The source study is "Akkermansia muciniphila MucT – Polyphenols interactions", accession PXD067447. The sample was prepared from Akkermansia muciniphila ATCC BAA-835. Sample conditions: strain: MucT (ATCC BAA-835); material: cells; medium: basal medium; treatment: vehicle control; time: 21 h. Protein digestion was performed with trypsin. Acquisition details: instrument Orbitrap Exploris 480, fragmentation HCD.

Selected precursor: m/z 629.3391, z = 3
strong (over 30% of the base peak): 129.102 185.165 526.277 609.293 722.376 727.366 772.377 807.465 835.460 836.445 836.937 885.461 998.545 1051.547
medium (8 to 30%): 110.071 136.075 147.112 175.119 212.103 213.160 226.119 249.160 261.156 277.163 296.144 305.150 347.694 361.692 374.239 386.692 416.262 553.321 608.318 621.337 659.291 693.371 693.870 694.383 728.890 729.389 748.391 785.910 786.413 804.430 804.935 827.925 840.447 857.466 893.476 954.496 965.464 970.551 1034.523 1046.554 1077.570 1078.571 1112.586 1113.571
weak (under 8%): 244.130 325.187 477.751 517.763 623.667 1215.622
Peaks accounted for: y1 +R (175.119); y4 +GLA (416.262); y5 +H (553.321); y5 2+ (277.163); y6 +C[Propionamide] (727.366); y7 +L (840.447); y8 +N (954.496); y8 2+ (477.751); y9 +P (1051.547); y9 2+ (526.277); y13 2+ (748.391); b5 (609.293); b5 2+ (305.150); b6 +L (722.376); b6 2+ (361.692); b7 +I (835.460); b9 +PN (1046.554); y9-NH3 (1034.523); y9-NH3 2+ (517.763); b5-H2O 2+ (296.144); a6 (694.383); a7 (807.465); p-NH3 3+ (623.667); internal PN (212.103); internal IPN (325.187); imm H (110.071)
Match: RHPSMLIPNLC[Propionamide]HGLAR (prob. 0.75)